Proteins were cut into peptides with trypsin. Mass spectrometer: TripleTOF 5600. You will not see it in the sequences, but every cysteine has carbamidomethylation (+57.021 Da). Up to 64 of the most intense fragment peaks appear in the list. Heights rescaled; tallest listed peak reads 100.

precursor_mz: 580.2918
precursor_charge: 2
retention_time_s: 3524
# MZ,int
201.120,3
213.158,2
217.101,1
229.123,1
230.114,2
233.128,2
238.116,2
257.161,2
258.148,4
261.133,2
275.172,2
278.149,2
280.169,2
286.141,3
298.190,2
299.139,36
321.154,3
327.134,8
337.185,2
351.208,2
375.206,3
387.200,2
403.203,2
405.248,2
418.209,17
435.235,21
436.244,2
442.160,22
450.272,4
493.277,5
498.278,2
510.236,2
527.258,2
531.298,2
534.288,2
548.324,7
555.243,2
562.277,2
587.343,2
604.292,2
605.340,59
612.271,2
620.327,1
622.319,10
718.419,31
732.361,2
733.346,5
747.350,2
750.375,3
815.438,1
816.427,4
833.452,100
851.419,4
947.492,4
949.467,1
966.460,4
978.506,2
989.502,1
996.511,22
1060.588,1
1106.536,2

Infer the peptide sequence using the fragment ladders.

The uncharged mass of the precursor at m/z 580.2918 (2+) is 1158.569 Da.

Reading from the C-terminal end, the y series starts at water plus a proton (19.018):
y(n) 435.235: +416.217 = residues left unassigned
y(n) 548.324: +113.089 = L/I
y(n) 605.340: +57.016 = G
y(n) 718.419: +113.079 = L/I
y(n) 833.452: +115.033 = D
y(n) 996.511: +163.059 = Y
MH+ minus the last y ion: 163.07 = Y

The b ladder begins at 1.007 (a proton) and is read from the N-terminus:
b2 327.134: +326.127 = possibly Y + Y
b3 442.160: +115.026 = D
b4 555.243: +113.083 = L/I
b5 612.271: +57.028 = G

So far the sequence reads YYDLGL<416.217>, with masses in place of the unread parts. L = Leu or Ile.

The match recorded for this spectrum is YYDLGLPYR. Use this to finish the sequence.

PYR weighs 416.217, for the gap of 416.217.
The whole peptide comes to 1158.571 Da, against 1158.569 measured.

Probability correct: 99%
Fragment ions:
| m/z | ion |
|---|---|
| 435.235 | y3 +PYR |
| 548.324 | y4 +L |
| 605.340 | y5 +G |
| 718.419 | y6 +L |
| 833.452 | y7 +D |
| 996.511 | y8 +Y |
| 327.134 | b2 +YY |
| 442.160 | b3 +D |
| 555.243 | b4 +L |
| 612.271 | b5 +G |
| 321.154 | y2-NH3 |
| 418.209 | y3-NH3 |
| 531.298 | y4-NH3 |
| 351.208 | y6-NH3^2 |
| 815.438 | y7-H2O |
| 816.427 | y7-NH3 |
| 978.506 | y8-H2O |
| 299.139 | a2 |
| 286.141 | int(DLG) |